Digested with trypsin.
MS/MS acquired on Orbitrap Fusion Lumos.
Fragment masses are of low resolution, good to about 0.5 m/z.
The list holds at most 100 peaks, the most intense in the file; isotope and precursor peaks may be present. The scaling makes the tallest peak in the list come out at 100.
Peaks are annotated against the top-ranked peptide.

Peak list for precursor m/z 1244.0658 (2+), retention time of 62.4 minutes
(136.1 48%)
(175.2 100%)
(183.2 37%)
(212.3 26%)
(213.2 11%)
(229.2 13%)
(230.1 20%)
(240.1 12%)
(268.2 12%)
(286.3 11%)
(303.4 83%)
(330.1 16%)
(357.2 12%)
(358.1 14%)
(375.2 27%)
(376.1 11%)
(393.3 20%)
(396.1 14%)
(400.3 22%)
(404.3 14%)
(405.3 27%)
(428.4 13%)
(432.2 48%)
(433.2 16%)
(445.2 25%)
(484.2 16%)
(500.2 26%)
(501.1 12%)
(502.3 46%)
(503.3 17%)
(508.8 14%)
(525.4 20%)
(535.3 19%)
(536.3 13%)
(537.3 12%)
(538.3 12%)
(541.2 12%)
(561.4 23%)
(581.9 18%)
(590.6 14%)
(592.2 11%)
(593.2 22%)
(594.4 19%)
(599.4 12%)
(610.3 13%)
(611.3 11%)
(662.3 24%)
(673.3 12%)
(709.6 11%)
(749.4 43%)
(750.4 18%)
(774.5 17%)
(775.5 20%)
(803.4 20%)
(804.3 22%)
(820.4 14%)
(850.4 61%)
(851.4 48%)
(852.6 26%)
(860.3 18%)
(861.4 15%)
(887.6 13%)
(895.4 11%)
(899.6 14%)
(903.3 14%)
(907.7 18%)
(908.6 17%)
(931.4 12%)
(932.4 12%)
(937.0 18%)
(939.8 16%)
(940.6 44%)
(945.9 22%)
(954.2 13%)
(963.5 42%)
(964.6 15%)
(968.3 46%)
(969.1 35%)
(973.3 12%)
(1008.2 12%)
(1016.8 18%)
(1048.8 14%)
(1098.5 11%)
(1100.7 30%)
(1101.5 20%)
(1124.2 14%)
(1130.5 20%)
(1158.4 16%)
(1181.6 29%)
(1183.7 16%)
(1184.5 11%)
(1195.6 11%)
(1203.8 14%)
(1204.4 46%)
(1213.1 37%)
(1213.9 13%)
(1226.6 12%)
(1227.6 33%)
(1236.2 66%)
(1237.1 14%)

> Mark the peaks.
175.2 (y1 +R), 303.4 (y2 +K), 432.2 (y3 +E), 561.4 (y4 +E), 662.3 (y5 +T), 749.4 (y6 +S), 850.4 (y7 +T), 963.5 (y8 +I), 1100.7 (y9 +H), 968.3 (y17^2), 230.1 (b2 +QT), 393.3 (b3 +Y), 610.3 (b5 +C[+57.0215]G), 820.4 (b7 +PI), 286.3 (y2-17), 375.2 (b3-18), 535.3 (b4-18), 592.2 (b5-18), 593.2 (b5-17), 803.4 (b7-17), 860.3 (b8-17), 931.4 (b9-17), 136.1 (Y immonium), 433.2 (y3 13C), 750.4 (y6 13C), 964.6 (y8 13C), 1101.5 (y9 13C)

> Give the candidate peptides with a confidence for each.
QTYC[+57.0215]GPIGAEYM[+15.9949]HITSTEEKR
Match confidence: near certain
Runners-up: none found